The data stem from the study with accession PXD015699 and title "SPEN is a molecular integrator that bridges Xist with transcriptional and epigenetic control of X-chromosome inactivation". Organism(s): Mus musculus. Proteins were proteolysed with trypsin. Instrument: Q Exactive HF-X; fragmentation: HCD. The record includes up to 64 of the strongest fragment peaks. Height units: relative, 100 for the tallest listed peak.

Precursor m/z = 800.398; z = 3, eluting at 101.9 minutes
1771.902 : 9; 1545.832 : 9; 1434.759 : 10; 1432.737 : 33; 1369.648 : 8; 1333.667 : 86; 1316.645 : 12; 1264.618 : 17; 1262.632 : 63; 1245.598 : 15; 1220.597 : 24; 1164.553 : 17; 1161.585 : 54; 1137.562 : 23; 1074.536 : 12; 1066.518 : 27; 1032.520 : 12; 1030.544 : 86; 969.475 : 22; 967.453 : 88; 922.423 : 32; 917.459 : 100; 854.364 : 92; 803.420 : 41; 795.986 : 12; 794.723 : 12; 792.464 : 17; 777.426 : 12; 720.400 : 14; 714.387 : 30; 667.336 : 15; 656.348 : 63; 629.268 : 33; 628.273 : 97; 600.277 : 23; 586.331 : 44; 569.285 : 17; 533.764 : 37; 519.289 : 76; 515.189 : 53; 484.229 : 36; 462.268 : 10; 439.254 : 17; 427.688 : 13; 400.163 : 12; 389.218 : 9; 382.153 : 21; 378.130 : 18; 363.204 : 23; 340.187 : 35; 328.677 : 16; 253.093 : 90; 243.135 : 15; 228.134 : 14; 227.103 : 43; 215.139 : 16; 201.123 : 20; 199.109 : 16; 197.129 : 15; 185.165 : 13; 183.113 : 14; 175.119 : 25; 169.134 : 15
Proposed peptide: HDFDLPELVATMLNFHGVSTR
P(correct): 0.99
PTMs: none | Formula: C107H163N29O32S | Calculated mass: 2398.1740 Da | Share of listed intensity explained: 80% | Backbone bonds with an ion: 16 of 20 | Protein match: L-threonine 3-dehydrogenase, mitochondrial (Tdh, Q8K3F7) | Location: 348-368 | Organism: Mus musculus | Neutral mass: 2398.172 Da | Residues whose order the peaks leave open: H1-D2, P6-E7, V18-T20
Fragment annotation: y8 (917.459), b5 (628.273), b7 (854.364), b2 (253.093), b8 (967.453), y12 (1333.667), y9 (1030.544), y5 (519.289), y11 (1262.632), y6 (656.348), y10 (1161.585), b4 (515.189), int PE (227.103), y7 (803.420), b9^2+ (533.764), b8^2+ (484.229), int LPE (340.187), y13 (1432.737), b9 (1066.518), y1 (175.119), b11-H2O (1220.597), b10 (1137.562), a5 (600.277), b3-H2O (382.153), int DFD (378.130), b10^2+ (569.285), int PELV (439.254), y6^2+ (328.677), int EL-CO (215.139), int PE-CO (199.109), int EL (243.135), y11-NH3 (1245.598), y12^2+ (667.336), int LN (228.134), b7^2+ (427.688), b3 (400.163), y12-NH3 (1316.645), precursor-NH3^3+ (794.723), y4 (462.268), y14 (1545.832), y16 (1771.902), b12 (1369.648)